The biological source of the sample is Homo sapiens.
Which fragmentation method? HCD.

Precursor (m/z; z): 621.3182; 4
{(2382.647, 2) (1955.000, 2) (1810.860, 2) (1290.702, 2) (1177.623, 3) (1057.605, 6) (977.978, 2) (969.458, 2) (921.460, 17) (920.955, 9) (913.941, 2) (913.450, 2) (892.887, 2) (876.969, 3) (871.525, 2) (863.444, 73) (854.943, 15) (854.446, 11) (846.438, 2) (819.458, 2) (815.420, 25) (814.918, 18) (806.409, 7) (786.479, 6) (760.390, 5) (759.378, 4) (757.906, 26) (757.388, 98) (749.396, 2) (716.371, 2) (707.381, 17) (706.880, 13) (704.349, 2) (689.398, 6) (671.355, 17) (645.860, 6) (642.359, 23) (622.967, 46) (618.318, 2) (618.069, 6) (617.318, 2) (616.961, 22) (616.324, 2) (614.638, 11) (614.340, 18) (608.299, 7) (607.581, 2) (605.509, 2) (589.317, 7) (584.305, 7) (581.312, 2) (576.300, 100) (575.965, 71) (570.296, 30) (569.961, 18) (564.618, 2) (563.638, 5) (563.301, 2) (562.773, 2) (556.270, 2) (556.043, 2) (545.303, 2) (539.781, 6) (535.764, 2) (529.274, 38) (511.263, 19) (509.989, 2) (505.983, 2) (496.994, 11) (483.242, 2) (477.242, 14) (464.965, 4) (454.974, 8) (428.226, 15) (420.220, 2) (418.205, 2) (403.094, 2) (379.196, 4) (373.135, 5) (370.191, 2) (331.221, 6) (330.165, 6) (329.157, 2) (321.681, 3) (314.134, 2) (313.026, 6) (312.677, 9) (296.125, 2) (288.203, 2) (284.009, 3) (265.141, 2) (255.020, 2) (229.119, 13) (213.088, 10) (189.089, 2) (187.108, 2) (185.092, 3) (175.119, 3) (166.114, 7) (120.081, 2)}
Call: RGDVTLDPDTANPELILSEDRR [0.99]
Mods: none; Elemental formula: C103H172N32O39; Monoisotopic mass: 2481.2459 Da; Error: -0.9 ppm; Backbone bonds with an ion: 12 of 21; From protein: E3 ubiquitin-protein ligase TRIM11 (TRIM11, Q96F44); Protein positions: 286-307; Organism: Homo sapiens; Order not shown by the fragments: R1-D3, P13-D20
Marked peaks: 175.12 y1+, 331.22 y2+, 166.11 y2++, 614.34 y10++, 671.36 y11++, 706.88 y12++, 814.92 y14++, 863.44 y15++, 575.97 y15+++, 920.96 y16++, 329.16 b3+, 428.23 b4+, 529.27 b5+, 265.14 b5++, 642.36 b6+, 321.68 b6++, 757.39 b7+, 379.20 b7++, 854.45 b8+, 969.46 b9+, 535.76 b10++, 806.41 y14-NH3++, 511.26 b5-H2O+, 312.68 b6-H2O++, 370.19 b7-H2O++, 185.09 internal-DP-CO, 213.09 internal-DP, 229.12 internal-LD, 296.13 internal-PDT-H2O, 314.13 internal-PDT, 330.17 internal-TLD, 576.30 y15+++ iso1, 707.38 y12++ iso1, 815.42 y14++ iso1, 921.46 y16++ iso1